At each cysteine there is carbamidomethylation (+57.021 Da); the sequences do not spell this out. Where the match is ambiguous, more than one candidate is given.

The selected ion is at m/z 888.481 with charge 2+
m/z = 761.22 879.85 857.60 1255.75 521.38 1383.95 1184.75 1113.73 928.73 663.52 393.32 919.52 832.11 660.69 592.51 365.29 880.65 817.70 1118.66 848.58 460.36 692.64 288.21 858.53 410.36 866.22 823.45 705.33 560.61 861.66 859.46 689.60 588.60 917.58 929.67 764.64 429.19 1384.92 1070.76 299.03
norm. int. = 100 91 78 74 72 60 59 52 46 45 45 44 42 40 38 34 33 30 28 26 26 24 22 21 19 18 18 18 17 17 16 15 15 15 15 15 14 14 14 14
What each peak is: y2+ +RL 288.21; y4+ +GD 460.36; y5+ +K 588.60; y6+ +T 689.60; y8+ +PA 857.60; y9+ +A 928.73; y11+ +GQ 1113.73; y12+ +A 1184.75; y13+ +A 1255.75; y14+ +Q 1383.95; y14++ 692.64; y15++ +H 761.22; y16++ +I 817.70; b4+ 393.32; b5+ +Q 521.38; b6+ +A 592.51; b7+ +A 663.52; b9+ +GQ 848.58; b10+ +A 919.52; a4+ 365.29; parent-H2O++ 879.85; y8+ isotope 858.53; y9+ isotope 929.67; y14+ isotope 1384.92
Peptide call: AAIHQAAGQAPATKGDRL
Estimated confidence: high
Also possible: none
Molecular formula: C75H126N26O24
Monoisotopic mass: 1774.9438 Da
Intensity explained: 76%
Cleavages seen: 12 of 17
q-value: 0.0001
Observed mass: 1774.947 Da

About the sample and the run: Origin (species): Methylorubrum extorquens PA1. Sample details: strain: PA1; material: bacterial cells. Digestion: trypsin. MS instrument: Orbitrap Fusion | fragmentation: HCD. Fragment tolerance: 0.5 m/z.